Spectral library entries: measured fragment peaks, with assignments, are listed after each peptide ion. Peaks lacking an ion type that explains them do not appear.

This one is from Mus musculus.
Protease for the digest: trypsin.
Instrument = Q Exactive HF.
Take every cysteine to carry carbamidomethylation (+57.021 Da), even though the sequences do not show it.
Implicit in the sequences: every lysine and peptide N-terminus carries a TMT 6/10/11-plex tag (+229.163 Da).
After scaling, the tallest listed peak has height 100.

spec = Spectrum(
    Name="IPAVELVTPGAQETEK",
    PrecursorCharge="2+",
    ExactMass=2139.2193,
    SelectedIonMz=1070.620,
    peakList=[(141.102, 3, "internal PA-CO"), (169.097, 9, "internal PA"), (171.113, 2, "internal AV"), (229.119, 2, "internal VE"), (230.171, 100, "cleaved tag"), (268.166, 7, "internal PAV"), (315.260, 33, "a1"), (342.202, 2, "internal VEL"), (343.255, 34, "b1"), (354.177, 3, "internal PGAQ"), (376.276, 19, "y1"), (397.209, 14, "internal PAVE"), (483.220, 2, "internal PGAQE"), (483.350, 2, "a3"), (505.319, 14, "y2"), (510.293, 8, "internal PAVEL"), (511.346, 7, "b3"), (582.421, 2, "a4"), (606.367, 9, "y3"), (609.361, 2, "internal PAVELV"), (610.414, 4, "b4"), (735.410, 5, "y4"), (739.457, 11, "b5"), (852.541, 8, "b6"), (863.472, 2, "y5"), (934.509, 3, "y6"), (951.609, 4, "b7"), (991.526, 3, "y7"), (1088.581, 26, "y8"), (1189.629, 8, "y9"), (1288.700, 3, "y10")]
)
Confidence in the match: 99%